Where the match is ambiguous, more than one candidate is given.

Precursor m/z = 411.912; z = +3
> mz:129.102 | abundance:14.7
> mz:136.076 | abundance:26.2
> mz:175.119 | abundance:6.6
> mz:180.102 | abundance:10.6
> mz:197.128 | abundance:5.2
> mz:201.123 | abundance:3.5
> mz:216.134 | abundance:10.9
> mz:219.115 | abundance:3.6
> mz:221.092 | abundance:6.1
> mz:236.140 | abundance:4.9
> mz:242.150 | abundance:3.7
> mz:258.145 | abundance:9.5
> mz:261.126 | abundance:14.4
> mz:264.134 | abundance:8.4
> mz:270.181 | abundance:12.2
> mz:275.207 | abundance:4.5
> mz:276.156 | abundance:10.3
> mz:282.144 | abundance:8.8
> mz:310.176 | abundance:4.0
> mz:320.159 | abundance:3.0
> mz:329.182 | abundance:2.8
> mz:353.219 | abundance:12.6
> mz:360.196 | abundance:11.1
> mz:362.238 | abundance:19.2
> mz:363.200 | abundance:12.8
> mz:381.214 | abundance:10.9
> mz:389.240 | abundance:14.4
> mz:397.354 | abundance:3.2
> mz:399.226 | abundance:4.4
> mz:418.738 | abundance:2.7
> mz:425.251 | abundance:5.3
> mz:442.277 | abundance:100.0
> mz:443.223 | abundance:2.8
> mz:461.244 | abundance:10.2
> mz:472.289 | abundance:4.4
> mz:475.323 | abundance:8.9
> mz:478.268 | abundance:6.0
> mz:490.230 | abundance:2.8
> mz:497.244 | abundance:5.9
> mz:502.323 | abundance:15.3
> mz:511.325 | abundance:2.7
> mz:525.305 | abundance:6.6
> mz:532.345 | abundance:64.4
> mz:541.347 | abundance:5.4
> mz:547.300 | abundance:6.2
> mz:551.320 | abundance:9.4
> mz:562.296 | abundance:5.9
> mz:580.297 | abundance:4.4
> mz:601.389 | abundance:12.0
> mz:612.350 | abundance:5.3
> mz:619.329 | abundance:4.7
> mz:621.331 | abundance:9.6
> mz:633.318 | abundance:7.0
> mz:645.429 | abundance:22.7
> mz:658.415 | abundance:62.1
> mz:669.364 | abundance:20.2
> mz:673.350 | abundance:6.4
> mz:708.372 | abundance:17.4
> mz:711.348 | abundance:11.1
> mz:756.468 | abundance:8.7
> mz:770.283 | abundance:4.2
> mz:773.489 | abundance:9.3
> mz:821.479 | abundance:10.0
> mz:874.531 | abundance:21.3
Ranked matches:
- LM[Oxidation]VTQLGLSKK (confidence 99%)
Elemental formula: C54H100N14O16S; Theoretical neutral mass: 1232.7162 Da; Matched intensity: 31%; Cleavages seen: 8 of 10; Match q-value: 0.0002; Residues the ladder does not order: L1-M2
Interpreted peaks: 129.102 is y1-H2O; 197.128 is b2-CH4SO; 258.145 is int. GLS; 261.126 is b2; 275.207 is y2; 329.182 is int. VTQ; 360.196 is b3; 362.238 is y3; 461.244 is b4; 475.323 is y4; 525.305 is b5-CH4SO; 532.345 is y5; 645.429 is y6; 756.468 is y7-NH3; 773.489 is y7; 874.531 is y8

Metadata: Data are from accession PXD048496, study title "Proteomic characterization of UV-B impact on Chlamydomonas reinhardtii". This one is from Chlamydomonas reinhardtii. The study examines how UV-B exposure changes the proteome of the green alga Chlamydomonas reinhardtii, with attention to photoprotection and light-harvesting complex proteins. Cells were exposed to UV-B or kept under a UV-B-blocking filter, both under dim white light, for 16 h, in three biological replicates each. Sample details: material: cells, membrane-enriched pellet; treatment: UV-B; time: 16 h; medium: High Salt Medium. Digest: trypsin. MS used: Q Exactive HF.